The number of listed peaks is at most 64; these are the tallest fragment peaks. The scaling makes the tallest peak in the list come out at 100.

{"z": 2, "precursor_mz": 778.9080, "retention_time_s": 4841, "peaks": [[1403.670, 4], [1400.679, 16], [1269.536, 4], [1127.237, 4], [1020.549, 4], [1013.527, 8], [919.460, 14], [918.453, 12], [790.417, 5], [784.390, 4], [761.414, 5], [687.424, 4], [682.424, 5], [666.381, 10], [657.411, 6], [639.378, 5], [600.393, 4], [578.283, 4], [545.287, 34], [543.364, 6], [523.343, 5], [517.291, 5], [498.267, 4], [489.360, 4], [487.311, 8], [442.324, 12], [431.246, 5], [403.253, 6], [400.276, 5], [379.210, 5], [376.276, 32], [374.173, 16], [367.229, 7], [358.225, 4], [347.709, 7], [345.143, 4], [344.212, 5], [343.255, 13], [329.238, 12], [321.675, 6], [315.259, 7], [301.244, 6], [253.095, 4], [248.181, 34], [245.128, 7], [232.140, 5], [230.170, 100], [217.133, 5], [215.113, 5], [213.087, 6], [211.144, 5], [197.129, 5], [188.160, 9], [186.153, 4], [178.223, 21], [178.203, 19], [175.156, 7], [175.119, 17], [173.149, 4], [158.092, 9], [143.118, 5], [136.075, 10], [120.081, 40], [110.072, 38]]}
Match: [+229.1629]-GGSNPFEIFFGR (prob. 99%)
Modifications: a TMT 6/10/11-plex tag on the N-terminus; Elemental formula: C70[13C]4H106N17[15N]O19; Precursor error: +1.8 ppm; Explained intensity: 39%; Bond coverage: 7 of 11; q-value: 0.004; Observed mass: 1555.801 Da; Order not shown by the fragments: G1-G2, P5-E7, I8-F9
Assigned peaks:
- 120.081: imm(F)
- 158.092: y1-NH3
- 175.119: y1
- 215.113: y2-NH3
- 230.170: tag ion
- 232.140: y2
- 344.212: b2
- 374.173: int(PFE)
- 379.210: y3
- 403.253: a3
- 431.246: b3
- 517.291: a4
- 545.287: b4
- 918.453: b7
- 1013.527: b8-H2O

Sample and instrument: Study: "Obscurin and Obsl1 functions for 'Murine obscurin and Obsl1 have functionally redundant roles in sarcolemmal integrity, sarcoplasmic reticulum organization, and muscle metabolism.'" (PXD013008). The biological source of the sample is Mus musculus. Conditions of this sample: run type: fraction series; material: soleus muscle. Protein digestion was performed with trypsin. The peptide ions were fragmented by HCD; the mass spectrometer was LTQ Orbitrap Elite.